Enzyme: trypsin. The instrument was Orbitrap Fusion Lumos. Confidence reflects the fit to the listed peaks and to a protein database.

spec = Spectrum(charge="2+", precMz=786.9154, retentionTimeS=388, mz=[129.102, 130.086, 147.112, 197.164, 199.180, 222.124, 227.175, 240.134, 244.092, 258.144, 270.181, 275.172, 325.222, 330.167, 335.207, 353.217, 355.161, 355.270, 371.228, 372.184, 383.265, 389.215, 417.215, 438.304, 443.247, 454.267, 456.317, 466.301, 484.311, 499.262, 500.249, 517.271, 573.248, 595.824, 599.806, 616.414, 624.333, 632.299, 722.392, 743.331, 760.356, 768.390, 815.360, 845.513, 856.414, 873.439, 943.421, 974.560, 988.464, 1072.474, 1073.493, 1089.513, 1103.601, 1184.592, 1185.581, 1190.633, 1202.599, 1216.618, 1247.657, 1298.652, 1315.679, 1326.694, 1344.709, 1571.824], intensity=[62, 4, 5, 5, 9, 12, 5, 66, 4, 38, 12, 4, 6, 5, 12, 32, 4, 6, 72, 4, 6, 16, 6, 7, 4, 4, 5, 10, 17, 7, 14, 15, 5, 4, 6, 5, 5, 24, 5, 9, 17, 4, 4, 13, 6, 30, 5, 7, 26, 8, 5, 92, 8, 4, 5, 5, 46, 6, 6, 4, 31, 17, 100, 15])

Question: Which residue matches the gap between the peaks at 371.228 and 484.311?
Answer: The gap comes to 113.083. The residue that fits is leucine or isoleucine (L/I), residue mass 113.084.

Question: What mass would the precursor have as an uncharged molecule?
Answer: 1571.816 Da, obtained as 2 × (m/z − 1.00728).

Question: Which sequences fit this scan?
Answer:
1. EKLITDLQDQNQK, 99%

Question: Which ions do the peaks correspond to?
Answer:
mz,ion
147.11,y1
275.17,y2
389.22,y3
517.27,y4
632.30,y5
760.36,y6
873.44,y7
988.46,y8
1089.51,y9
1202.60,y10
1315.68,y11
722.39,y12^2
258.14,b2
371.23,b3
484.31,b4
1298.65,b11
129.10,y1-18
130.09,y1-17
372.18,y3-17
499.26,y4-18
500.25,y4-17
743.33,y6-17
856.41,y7-17
1184.59,y10-18
1185.58,y10-17
240.13,b2-18
353.22,b3-18
466.30,b4-18
456.32,a4
199.18,internal LI-28
227.18,internal LI
244.09,internal QD
330.17,internal ITD
355.27,internal KLI
443.25,internal LITD

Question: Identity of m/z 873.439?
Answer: m/z 873.439 is y7: the last 7 residues (LQDQNQK), charge 1+.

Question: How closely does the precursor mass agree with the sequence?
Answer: Expected m/z 786.9150; deviation +0.5 ppm.

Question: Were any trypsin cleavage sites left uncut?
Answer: Count: 1. Location: after K2.